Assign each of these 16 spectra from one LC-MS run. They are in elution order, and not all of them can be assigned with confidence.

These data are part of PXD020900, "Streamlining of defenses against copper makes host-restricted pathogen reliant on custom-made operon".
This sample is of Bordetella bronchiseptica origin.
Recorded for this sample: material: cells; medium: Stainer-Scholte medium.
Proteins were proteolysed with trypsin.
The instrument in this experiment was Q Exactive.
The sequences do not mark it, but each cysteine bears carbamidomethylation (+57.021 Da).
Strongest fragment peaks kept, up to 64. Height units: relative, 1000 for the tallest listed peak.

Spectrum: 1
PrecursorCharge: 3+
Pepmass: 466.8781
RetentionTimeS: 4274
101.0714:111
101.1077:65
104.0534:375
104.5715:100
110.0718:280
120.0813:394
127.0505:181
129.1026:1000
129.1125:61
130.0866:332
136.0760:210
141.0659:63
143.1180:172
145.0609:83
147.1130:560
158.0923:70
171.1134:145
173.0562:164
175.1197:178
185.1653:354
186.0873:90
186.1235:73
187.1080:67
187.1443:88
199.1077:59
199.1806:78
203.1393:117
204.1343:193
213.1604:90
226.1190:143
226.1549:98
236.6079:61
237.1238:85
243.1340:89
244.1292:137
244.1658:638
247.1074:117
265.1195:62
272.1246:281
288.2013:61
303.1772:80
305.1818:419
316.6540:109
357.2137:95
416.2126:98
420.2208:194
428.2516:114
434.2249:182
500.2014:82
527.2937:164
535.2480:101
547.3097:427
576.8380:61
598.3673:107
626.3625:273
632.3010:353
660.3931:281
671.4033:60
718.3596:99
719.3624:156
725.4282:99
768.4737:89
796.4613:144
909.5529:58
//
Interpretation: [Gln->pyro-Glu]-QGHGHDAGQFSFK
How sure: 0.60
Runners-up: none
Fragment matches: 101.0714: Q immonium; 101.1077: K immonium; 110.0718: H immonium; 120.0813: F immonium; 129.1026: y1-H2O; 130.0866: y1-NH3; 141.0659: a2; 147.1130: y1; 500.2014: b5
Probably mixed in: LRDAAVVALKDPK (3+), giving 244.1658: y2; 527.2937: b5; 626.3625: b6; 725.4282: b7; 909.5529: b9

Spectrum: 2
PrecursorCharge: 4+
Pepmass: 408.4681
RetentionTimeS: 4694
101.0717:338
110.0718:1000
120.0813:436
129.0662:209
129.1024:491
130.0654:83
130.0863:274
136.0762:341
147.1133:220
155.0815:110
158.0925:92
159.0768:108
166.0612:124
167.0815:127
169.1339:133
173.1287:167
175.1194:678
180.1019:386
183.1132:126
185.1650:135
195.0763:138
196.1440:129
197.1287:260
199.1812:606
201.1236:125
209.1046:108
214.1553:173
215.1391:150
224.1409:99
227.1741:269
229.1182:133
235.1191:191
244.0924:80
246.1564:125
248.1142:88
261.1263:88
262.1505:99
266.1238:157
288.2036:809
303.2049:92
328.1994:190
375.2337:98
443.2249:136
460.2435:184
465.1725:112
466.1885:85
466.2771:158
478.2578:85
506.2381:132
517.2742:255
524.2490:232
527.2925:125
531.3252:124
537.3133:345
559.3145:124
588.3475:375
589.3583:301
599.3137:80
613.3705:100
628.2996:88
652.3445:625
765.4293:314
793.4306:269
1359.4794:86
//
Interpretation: LM[Oxidation]QALGAHPHVGDIR
How sure: 0.90
Runners-up: none
Chemical formula: C70H115N23O20S | Calculated monoisotopic mass: 1629.8409 Da
Fragment matches: 101.0717: Q immonium; 110.0718: H immonium; 158.0925: y1-NH3; 175.1194: y1; 197.1287: b2-CH4SO; 261.1263: b2; 266.1238: GAH internal; 288.2036: y2; 443.2249: y4-NH3; 460.2435: y4; 506.2381: PHVGD internal; 559.3145: y5; 793.4306: y7
Probably mixed in: KAGADGQQLLDAYRK (4+), giving 147.1133: y1; 328.1994: b4; 466.2771: y3; 537.3133: y4; 628.2996: b7; 652.3445: y5; 765.4293: y6

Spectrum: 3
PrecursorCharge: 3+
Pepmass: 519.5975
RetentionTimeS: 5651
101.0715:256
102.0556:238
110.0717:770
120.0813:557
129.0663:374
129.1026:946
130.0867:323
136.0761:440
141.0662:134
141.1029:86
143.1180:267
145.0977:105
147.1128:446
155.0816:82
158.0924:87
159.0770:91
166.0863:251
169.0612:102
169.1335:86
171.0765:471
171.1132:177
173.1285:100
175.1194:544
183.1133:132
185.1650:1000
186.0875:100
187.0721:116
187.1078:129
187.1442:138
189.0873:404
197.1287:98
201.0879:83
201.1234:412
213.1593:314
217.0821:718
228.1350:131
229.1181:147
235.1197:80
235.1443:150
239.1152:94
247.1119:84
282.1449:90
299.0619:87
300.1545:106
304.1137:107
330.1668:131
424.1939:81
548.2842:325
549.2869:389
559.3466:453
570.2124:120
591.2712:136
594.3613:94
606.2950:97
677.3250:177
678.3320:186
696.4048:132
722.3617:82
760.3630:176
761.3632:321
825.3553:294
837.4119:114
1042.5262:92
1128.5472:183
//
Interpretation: TDLVSDTEHPTTLK
How sure: 0.90
Runners-up: none
Chemical formula: C66H109N17O26 | Calculated monoisotopic mass: 1555.7730 Da
Fragment matches: 102.0556: E immonium; 110.0717: H immonium; 129.1026: y1-H2O; 130.0867: y1-NH3; 147.1128: y1; 189.0873: a2; 217.0821: b2; 282.1449: PTT-H2O internal; 300.1545: PTT internal; 304.1137: SDT internal; 330.1668: b3; 559.3466: y5; 696.4048: y6; 1128.5472: y10

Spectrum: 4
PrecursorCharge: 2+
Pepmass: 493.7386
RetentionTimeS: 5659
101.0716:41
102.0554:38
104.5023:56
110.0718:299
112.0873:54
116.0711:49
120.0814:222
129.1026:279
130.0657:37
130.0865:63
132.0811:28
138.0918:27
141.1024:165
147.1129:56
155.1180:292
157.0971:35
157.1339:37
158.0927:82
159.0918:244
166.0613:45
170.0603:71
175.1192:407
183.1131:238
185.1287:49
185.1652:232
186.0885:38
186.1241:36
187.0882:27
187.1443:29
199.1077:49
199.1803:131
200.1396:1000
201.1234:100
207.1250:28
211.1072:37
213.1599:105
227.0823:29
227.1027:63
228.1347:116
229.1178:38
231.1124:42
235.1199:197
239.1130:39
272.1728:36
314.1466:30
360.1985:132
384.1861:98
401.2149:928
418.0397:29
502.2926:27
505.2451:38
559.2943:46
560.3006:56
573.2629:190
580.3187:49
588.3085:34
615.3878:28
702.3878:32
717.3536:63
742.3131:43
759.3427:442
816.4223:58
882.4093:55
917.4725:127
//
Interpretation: NIWGDPER
How sure: 0.98
Runners-up: none
Chemical formula: C43H63N13O14 | Calculated monoisotopic mass: 985.4617 Da
Fragment matches: 102.0554: E immonium; 112.0873: R-NH3 immonium; 158.0927: y1-NH3; 159.0918: W immonium; 175.1192: y1; 199.1077: PE-CO internal; 200.1396: a2; 211.1072: b2-NH3; 227.1027: PE internal; 228.1347: b2; 384.1861: y3-NH3; 401.2149: y3; 573.2629: y5; 742.3131: y6-NH3; 759.3427: y6

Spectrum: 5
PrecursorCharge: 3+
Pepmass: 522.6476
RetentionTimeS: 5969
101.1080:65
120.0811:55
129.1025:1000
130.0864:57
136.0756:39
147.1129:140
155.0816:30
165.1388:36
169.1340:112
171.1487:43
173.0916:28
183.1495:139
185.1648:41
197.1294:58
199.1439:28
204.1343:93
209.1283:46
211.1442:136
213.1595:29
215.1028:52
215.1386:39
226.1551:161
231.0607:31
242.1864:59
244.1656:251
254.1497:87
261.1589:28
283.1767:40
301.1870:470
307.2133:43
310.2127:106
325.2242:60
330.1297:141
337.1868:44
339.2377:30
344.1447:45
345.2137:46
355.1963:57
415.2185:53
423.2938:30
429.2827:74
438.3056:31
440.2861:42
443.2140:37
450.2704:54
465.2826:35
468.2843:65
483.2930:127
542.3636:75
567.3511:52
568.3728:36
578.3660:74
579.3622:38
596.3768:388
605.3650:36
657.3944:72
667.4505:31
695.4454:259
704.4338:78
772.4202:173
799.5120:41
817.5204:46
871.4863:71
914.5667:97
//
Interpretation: KPVGTLVVDDLKPGK
How sure: 0.99
Runners-up: none
Chemical formula: C71H124N18O21 | Calculated monoisotopic mass: 1564.9188 Da
Fragment matches: 101.1080: a1; 129.1025: y1-H2O; 130.0864: y1-NH3; 147.1129: y1; 155.0816: PG internal; 169.1340: PV-CO internal; 171.1487: VV-CO internal; 185.1648: LV-CO internal; 197.1294: PV internal; 199.1439: VV internal; 204.1343: y2; 209.1283: b2-NH3; 213.1595: LV internal; 215.1028: VD internal; 215.1386: TL internal; 226.1551: b2; 231.0607: DD internal; 242.1864: LK internal; 254.1497: PVG internal; 283.1767: y3-H2O; 301.1870: y3; 307.2133: b3-H2O; 325.2242: b3; 330.1297: VDD internal; 344.1447: DDL internal; 355.1963: PVGT internal; 429.2827: y4; 443.2140: VDDL internal; 465.2826: b5-H2O; 468.2843: PVGTL internal; 483.2930: b5; 542.3636: y5; 567.3511: PVGTLV internal; 578.3660: b6-H2O; 596.3768: b6; 657.3944: y6; 667.4505: a7; 695.4454: b7; 772.4202: y7; 871.4863: y8
Probably mixed in: KPLVIFTPK (2+), giving 244.1656: y2; 339.2377: b3; 345.2137: y3; 438.3056: b4; 605.3650: y5; 704.4338: y6; 799.5120: b7; 817.5204: y7; 914.5667: y8

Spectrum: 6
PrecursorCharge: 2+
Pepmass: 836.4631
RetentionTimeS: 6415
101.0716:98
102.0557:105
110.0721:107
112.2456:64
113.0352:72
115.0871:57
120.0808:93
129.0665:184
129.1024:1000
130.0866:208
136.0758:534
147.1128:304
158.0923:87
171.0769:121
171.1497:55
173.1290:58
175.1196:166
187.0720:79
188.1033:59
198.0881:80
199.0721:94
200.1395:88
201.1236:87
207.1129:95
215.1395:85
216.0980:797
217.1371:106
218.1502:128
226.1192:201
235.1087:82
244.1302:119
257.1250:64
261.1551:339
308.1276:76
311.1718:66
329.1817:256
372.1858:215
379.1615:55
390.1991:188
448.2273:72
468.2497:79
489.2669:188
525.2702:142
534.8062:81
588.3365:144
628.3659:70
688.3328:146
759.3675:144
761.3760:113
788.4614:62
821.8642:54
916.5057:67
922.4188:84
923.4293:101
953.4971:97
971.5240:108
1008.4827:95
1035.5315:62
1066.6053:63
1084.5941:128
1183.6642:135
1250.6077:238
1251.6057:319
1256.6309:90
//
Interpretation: KLGESLQQSIVVENK
How sure: 0.99
Runners-up: none
Chemical formula: C72H126N20O25 | Calculated monoisotopic mass: 1670.9203 Da
Fragment matches: 101.0716: Q immonium; 102.0557: E immonium; 129.1024: y1-H2O; 130.0866: y1-NH3; 147.1128: y1; 244.1302: y2-NH3; 261.1551: y2; 311.1718: SLQ-H2O internal; 329.1817: SLQ internal; 372.1858: y3-H2O; 390.1991: y3; 489.2669: y4; 588.3365: y5; 628.3659: b6; 788.4614: y7; 916.5057: y8; 953.4971: b9-H2O; 971.5240: b9; 1066.6053: b10-H2O; 1084.5941: b10; 1183.6642: b11

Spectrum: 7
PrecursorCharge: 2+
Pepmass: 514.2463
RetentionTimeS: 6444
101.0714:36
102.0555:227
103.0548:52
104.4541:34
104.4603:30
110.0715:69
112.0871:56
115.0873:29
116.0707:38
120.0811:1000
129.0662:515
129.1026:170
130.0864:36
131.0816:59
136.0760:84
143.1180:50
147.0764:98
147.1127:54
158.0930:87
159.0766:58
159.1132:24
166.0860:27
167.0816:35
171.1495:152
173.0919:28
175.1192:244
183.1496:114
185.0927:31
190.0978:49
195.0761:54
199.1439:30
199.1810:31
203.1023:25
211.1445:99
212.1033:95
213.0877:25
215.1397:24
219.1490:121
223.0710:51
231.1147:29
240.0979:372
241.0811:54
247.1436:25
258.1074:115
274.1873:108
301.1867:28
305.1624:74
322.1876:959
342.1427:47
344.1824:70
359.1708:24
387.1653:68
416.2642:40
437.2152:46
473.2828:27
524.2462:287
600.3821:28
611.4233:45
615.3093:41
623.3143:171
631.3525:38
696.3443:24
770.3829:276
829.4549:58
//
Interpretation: EQFVSDFR
How sure: 0.99
Runners-up: none
Chemical formula: C46H66N12O15 | Calculated monoisotopic mass: 1026.4771 Da
Fragment matches: 101.0714: Q immonium; 102.0555: a1; 112.0871: R-NH3 immonium; 120.0811: F immonium; 158.0930: y1-NH3; 175.1192: y1; 219.1490: FV-CO internal; 240.0979: b2-H2O; 241.0811: b2-NH3; 247.1436: FV internal; 258.1074: b2; 305.1624: y2-NH3; 322.1876: y2; 387.1653: b3-H2O; 437.2152: y3; 524.2462: y4; 623.3143: y5; 770.3829: y6

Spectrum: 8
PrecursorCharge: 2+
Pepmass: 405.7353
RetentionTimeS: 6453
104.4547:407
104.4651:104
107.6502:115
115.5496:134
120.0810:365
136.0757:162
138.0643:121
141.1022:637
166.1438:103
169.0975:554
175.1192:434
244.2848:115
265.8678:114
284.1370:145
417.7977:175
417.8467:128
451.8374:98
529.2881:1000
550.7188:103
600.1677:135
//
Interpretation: APIPWAR
How sure: 0.85
Runners-up: none
Chemical formula: C39H59N11O8 | Calculated monoisotopic mass: 809.4548 Da
Fragment matches: 141.1022: a2; 169.0975: b2; 175.1192: y1; 284.1370: PW internal; 529.2881: y4

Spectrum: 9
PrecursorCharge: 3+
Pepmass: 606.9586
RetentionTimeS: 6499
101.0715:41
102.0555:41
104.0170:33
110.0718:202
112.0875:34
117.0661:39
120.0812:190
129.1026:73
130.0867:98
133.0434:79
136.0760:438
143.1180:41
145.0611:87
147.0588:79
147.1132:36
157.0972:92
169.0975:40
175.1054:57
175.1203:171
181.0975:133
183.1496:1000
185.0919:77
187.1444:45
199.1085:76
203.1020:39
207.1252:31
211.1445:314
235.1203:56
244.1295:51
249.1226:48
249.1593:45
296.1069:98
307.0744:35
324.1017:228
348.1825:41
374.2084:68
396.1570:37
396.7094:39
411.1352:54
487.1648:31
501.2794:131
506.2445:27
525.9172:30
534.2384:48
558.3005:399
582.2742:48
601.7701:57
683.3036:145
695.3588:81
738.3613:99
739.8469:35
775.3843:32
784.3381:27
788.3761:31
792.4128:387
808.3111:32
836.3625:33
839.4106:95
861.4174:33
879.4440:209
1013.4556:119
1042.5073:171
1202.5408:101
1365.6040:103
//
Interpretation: SGVPIYCYSPHGPTQR
How sure: 0.99
Runners-up: none
Chemical formula: C80H119N23O24S | Calculated monoisotopic mass: 1817.8519 Da
Fragment matches: 101.0715: Q immonium; 110.0718: H immonium; 112.0875: R-NH3 immonium; 117.0661: a2; 129.1026: GV-CO internal; 133.0434: C(cam) immonium; 136.0760: Y immonium; 145.0611: b2; 157.0972: GV internal; 175.1203: y1; 181.0975: PT-H2O internal; 183.1496: PI-CO internal; 185.0919: SP internal; 199.1085: PT internal; 207.1252: PH-CO internal; 211.1445: PI internal; 235.1203: PH internal; 244.1295: b3; 296.1069: YC-CO internal; 324.1017: YC internal; 348.1825: y6 2+; 374.2084: PIY internal; 396.7094: y7 2+; 411.1352: CYS internal; 487.1648: YCY internal; 501.2794: y4; 525.9172: y13 3+; 534.2384: PIYC internal; 558.3005: y5; 601.7701: y10 2+; 683.3036: y11 2+; 695.3588: y6; 739.8469: y12 2+; 775.3843: y7-NH3; 784.3381: PIYCYS internal; 788.3761: y13 2+; 792.4128: y7; 879.4440: y8; 1042.5073: y9; 1202.5408: y10; 1365.6040: y11

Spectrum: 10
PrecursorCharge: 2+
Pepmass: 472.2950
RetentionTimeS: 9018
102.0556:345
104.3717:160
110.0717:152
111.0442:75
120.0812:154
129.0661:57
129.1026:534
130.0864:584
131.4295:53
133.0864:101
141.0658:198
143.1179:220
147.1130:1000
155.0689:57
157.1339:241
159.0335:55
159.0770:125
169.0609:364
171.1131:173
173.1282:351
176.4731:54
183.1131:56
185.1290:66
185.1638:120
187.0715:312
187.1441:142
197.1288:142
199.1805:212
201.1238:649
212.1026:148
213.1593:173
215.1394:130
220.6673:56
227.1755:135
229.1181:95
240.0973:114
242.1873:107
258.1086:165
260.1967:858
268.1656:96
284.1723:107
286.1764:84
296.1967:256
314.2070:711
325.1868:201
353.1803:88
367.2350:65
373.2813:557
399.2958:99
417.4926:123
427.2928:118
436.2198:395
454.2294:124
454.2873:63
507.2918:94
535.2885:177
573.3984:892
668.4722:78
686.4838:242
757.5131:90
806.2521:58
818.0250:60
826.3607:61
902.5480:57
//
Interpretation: EGALTVLLK
How sure: 0.99
Runners-up: none
Chemical formula: C43H78N10O13 | Calculated monoisotopic mass: 942.5750 Da
Fragment matches: 102.0556: a1; 129.0661: GA internal; 129.1026: y1-H2O; 130.0864: y1-NH3; 147.1130: y1; 157.1339: AL-CO internal; 159.0770: a2; 169.0609: b2-H2O; 173.1282: TV-CO internal; 183.1131: TV-H2O internal; 185.1290: AL internal; 185.1638: VL-CO internal; 187.0715: b2; 187.1441: LT-CO internal; 197.1288: LT-H2O internal; 199.1805: LL-CO internal; 201.1238: TV internal; 213.1593: VL internal; 215.1394: LT internal; 227.1755: LL internal; 240.0973: b3-H2O; 242.1873: y2-H2O; 258.1086: b3; 260.1967: y2; 268.1656: ALT-H2O internal; 286.1764: ALT internal; 296.1967: LTV-H2O internal; 314.2070: LTV internal; 353.1803: b4-H2O; 373.2813: y3; 427.2928: LTVL internal; 454.2294: b5-H2O; 573.3984: y5; 668.4722: y6-H2O; 686.4838: y6; 757.5131: y7

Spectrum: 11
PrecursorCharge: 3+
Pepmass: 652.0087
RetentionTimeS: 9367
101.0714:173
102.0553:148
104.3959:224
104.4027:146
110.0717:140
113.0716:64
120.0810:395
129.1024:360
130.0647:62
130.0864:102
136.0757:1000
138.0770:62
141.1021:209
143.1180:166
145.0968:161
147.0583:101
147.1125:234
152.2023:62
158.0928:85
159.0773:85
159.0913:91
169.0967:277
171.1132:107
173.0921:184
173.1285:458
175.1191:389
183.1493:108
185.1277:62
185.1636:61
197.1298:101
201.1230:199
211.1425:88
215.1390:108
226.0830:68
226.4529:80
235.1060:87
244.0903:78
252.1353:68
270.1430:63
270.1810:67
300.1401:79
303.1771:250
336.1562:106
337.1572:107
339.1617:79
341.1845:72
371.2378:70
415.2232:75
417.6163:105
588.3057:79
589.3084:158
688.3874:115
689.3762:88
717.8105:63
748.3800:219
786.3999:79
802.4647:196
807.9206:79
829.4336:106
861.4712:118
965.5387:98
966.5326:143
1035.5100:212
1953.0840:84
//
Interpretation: APATPFALIENGSRPEQR
How sure: 0.90
Runners-up: none
Chemical formula: C85H136N26O27 | Calculated monoisotopic mass: 1953.0068 Da
Fragment matches: 101.0714: Q immonium; 102.0553: E immonium; 120.0810: F immonium; 141.1021: a2; 158.0928: y1-NH3; 169.0967: b2; 175.1191: y1; 303.1771: y2; 341.1845: b4; 415.2232: y7 2+; 829.4336: y7

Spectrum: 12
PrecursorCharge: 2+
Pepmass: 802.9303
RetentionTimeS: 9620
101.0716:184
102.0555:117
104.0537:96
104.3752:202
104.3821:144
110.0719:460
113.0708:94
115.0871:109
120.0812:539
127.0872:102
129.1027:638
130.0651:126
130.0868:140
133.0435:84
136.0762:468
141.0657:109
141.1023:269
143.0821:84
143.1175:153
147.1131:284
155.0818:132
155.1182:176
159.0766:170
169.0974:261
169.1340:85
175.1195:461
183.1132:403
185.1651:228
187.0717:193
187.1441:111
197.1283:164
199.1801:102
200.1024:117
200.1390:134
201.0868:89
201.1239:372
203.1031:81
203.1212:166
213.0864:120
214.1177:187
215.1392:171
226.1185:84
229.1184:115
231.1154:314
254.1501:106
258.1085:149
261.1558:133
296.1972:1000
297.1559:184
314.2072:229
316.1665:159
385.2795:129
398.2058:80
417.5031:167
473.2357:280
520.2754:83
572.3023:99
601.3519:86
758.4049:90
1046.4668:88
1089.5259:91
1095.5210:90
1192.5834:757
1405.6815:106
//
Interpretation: VTLVPAQTTAEEAFK
How sure: 0.90
Runners-up: none
Chemical formula: C72H117N17O24 | Calculated monoisotopic mass: 1603.8457 Da
Fragment matches: 101.0716: Q immonium; 102.0555: E immonium; 120.0812: F immonium; 129.1027: y1-H2O; 130.0868: y1-NH3; 147.1131: y1; 183.1132: b2-H2O; 201.1239: b2; 296.1972: b3-H2O; 297.1559: PAQ internal; 314.2072: b3; 398.2058: PAQT internal; 1095.5210: y10; 1192.5834: y11

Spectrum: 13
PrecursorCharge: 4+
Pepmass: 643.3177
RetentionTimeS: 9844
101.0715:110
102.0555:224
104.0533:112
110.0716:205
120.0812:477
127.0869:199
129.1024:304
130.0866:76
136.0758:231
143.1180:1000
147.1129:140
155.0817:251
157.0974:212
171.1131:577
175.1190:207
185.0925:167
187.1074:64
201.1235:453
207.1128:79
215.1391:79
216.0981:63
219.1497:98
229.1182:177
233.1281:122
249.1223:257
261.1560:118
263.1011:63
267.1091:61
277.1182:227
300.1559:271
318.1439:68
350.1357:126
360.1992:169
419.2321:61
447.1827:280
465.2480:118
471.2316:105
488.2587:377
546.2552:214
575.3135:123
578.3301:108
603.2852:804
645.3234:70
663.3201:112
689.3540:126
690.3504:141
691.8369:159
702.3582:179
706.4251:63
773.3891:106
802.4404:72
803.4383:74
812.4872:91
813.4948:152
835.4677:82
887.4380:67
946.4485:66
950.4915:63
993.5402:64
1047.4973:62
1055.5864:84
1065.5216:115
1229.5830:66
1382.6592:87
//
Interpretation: PSFDVVSEVDKHELTNAVDQANR
How sure: 0.99
Runners-up: none
Chemical formula: C109H172N32O40 | Calculated monoisotopic mass: 2569.2409 Da
Fragment matches: 101.0715: Q immonium; 102.0555: E immonium; 110.0716: H immonium; 120.0812: F immonium; 157.0974: a2; 175.1190: y1; 185.0925: b2; 350.1357: SFD internal; 360.1992: y3; 447.1827: b4; 471.2316: y4-NH3; 488.2587: y4; 546.2552: b5; 603.2852: y5; 645.3234: b6; 702.3582: y6; 773.3891: y7; 887.4380: y8

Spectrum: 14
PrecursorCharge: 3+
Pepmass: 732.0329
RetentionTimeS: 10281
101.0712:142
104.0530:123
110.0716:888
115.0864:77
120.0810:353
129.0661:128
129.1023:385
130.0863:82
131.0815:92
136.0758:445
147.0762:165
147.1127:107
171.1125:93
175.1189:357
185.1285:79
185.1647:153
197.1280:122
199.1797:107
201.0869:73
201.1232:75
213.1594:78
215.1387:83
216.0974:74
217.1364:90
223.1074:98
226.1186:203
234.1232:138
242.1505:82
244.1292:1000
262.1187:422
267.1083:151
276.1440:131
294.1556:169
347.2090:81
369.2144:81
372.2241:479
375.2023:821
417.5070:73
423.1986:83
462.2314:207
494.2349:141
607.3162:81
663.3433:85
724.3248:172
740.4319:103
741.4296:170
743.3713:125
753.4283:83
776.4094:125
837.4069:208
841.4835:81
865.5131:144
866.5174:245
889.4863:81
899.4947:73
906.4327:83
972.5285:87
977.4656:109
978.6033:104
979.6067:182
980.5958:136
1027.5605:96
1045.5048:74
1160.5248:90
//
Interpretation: GVHEALLSAGVDAHLFDTGER
How sure: 0.99
Runners-up: none
Chemical formula: C95H148N28O32 | Calculated monoisotopic mass: 2193.0814 Da
Fragment matches: 110.0716: H immonium; 120.0810: F immonium; 129.1023: a2; 175.1189: y1; 216.0974: SAG internal; 223.1074: y4-NH3 2+; 276.1440: b3-H2O; 294.1556: b3; 423.1986: b4; 462.2314: y4; 494.2349: b5; 607.3162: b6; 724.3248: y6; 837.4069: y7; 1045.5048: y9; 1160.5248: y10

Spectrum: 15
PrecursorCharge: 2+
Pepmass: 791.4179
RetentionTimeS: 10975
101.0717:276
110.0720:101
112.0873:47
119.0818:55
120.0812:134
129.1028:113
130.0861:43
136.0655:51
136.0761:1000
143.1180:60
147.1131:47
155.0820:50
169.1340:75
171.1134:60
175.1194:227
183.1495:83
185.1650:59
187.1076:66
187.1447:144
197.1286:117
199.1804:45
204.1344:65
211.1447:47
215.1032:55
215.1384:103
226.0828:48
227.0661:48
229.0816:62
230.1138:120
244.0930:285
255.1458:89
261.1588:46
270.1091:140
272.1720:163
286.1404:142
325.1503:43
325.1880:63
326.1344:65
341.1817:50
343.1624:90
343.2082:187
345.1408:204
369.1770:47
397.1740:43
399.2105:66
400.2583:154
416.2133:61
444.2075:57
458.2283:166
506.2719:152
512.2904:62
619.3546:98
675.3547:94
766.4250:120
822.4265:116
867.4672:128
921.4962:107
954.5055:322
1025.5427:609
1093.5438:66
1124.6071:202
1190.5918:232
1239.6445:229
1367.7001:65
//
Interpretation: LTQDVASTFLYAPR
How sure: 0.99
Runners-up: none
Chemical formula: C72H112N18O22 | Calculated monoisotopic mass: 1580.8199 Da
Fragment matches: 101.0717: Q immonium; 112.0873: R-NH3 immonium; 120.0812: F immonium; 136.0761: Y immonium; 143.1180: VA-CO internal; 171.1134: VA internal; 175.1194: y1; 187.1076: DV-CO internal; 187.1447: a2; 197.1286: b2-H2O; 215.1032: DV internal; 215.1384: b2; 230.1138: TQ internal; 244.0930: QD internal; 255.1458: y2-NH3; 261.1588: FL internal; 272.1720: y2; 286.1404: DVA internal; 325.1880: b3-H2O; 343.1624: QDV internal; 343.2082: y3; 345.1408: TQD internal; 444.2075: TQDV internal; 458.2283: b4; 506.2719: y4; 619.3546: y5; 675.3547: y12-H2O 2+; 766.4250: y6; 867.4672: y7; 954.5055: y8; 1025.5427: y9; 1124.6071: y10; 1239.6445: b11; 1367.7001: y12

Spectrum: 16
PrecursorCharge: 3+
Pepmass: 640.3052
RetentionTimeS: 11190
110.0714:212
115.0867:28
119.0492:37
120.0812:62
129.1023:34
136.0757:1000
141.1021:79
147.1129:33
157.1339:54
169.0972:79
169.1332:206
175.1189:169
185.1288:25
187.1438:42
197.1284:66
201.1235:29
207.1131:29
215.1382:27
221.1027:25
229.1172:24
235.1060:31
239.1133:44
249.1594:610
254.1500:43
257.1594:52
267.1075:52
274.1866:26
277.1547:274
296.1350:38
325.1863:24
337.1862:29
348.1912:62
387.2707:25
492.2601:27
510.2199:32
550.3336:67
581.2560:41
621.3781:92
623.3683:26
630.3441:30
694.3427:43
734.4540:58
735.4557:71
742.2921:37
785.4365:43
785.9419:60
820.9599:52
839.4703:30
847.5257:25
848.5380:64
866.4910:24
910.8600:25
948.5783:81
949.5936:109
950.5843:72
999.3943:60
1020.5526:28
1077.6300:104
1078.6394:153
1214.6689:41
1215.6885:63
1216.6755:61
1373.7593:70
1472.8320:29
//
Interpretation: HMGWTEAADLIIASM[Oxidation]EK
How sure: 0.90
Runners-up: none
Chemical formula: C83H131N21O27S2 | Calculated monoisotopic mass: 1917.8965 Da
Fragment matches: 110.0714: H immonium; 129.1023: y1-H2O; 147.1129: y1; 510.2199: y4; 581.2560: y5; 630.3441: y6-CH4SO; 694.3427: y6; 742.2921: b6; 999.3943: b9
Probably mixed in: IYAPVGTHETLLAYLVR (3+), giving 175.1189: y1; 274.1866: y2; 277.1547: b2; 348.1912: b3; 387.2707: y3; 550.3336: y4; 734.4540: y6; 948.5783: y8; 1077.6300: y9